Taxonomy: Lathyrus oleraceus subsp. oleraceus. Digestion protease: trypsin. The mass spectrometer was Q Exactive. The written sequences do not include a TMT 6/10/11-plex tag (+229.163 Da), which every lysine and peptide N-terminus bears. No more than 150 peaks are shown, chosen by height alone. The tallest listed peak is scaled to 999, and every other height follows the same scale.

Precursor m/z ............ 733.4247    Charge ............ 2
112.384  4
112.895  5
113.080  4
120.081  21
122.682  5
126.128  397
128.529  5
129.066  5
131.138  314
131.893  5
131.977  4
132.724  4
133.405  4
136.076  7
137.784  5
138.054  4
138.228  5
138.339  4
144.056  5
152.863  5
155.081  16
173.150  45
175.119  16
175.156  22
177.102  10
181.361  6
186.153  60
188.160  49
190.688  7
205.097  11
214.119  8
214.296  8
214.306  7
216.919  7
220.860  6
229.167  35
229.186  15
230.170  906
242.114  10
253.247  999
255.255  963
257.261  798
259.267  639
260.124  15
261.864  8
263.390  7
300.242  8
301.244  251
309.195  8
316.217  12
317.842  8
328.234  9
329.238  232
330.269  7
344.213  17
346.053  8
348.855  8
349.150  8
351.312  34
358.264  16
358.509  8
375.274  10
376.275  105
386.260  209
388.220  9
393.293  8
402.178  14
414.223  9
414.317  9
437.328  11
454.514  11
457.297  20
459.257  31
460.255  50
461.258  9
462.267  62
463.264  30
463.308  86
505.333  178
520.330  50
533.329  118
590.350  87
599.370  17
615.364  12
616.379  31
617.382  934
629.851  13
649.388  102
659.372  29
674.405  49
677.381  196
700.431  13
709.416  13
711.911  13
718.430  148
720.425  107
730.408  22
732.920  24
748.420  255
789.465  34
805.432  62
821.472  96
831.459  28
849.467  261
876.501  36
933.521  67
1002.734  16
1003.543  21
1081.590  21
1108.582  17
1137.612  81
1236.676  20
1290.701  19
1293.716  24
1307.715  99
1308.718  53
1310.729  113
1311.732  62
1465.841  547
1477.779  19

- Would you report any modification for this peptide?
  None.

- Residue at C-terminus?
  It is lysine (K).

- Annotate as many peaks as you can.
  y1 at 376.275, y2 at 463.308, y3 at 520.330, y4 at 617.382, y5 at 718.430, y6 at 789.465, y7 at 876.501, y8 at 933.521, y10 at 1137.612, b1 at 329.238, b2 at 386.260, b3 at 533.329, b4 at 590.350, b5 at 677.381, b6 at 748.420, b7 at 849.467, b9 at 1003.543, y4-H2O at 599.370, b5-H2O at 659.372, b6-H2O at 730.408, b7-H2O at 831.459, a1 at 301.244, a2 at 358.264, a3 at 505.333, a5 at 649.388, a6 at 720.425, a7 at 821.472, prec at 1465.841, internal PGS at 242.114, internal SAT at 260.124, internal GFGS at 349.150, F immonium at 120.081, cleaved tag at 230.170, reporter ion at 126.128, reporter ion at 131.138

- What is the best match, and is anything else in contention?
    VGFGSATPGSK (high, 99%)

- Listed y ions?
  y1, y2, y3, y4, y5, y6, y7, y8 and y10.

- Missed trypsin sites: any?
  It has none.

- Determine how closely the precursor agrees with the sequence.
  Compared with the calculated m/z (733.4244), the error amounts to +0.4 ppm.